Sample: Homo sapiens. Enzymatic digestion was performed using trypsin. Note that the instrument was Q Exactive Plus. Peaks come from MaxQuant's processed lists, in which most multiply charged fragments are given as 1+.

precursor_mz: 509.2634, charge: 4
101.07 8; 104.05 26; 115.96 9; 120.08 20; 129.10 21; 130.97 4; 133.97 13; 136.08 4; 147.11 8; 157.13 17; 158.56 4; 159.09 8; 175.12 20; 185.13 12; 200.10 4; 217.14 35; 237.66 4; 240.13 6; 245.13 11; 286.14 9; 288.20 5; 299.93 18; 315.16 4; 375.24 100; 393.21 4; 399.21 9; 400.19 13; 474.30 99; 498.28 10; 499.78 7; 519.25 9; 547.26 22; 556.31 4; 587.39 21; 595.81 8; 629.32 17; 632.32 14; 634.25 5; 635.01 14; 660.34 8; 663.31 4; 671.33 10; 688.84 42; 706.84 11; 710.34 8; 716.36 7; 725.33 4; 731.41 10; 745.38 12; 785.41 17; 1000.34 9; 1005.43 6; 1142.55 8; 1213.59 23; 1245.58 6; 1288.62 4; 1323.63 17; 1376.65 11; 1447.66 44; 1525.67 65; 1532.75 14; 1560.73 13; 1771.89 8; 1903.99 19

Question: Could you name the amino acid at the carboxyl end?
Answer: R, arginine.

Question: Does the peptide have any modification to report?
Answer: Yes. To be listed: carbamidomethylation on C7.

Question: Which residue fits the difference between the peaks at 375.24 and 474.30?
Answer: A residue mass of 99.07, that of valine (V), matches the observed gap of 99.06.

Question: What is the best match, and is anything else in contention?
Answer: MLEKDVC[Carbamidomethyl]EKQDALVSLR (99%)

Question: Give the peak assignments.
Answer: 101.07 immonium Q, 104.05 immonium M, 157.13 int AL-28, 175.12 y1, 185.13 int AL, 217.14 a2, 237.66 y4^2, 245.13 b2, 288.20 y2, 375.24 y3, 474.30 y4, 587.39 y5, 635.01 y16^3, 716.36 b6, 1005.43 b8, 1447.66 b12, 1532.75 y13, 1560.73 b13, 1771.89 y15-18

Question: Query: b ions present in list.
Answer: b2, b6, b8, b12 and b13.

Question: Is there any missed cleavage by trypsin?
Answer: 2 missed: after K4 and K9.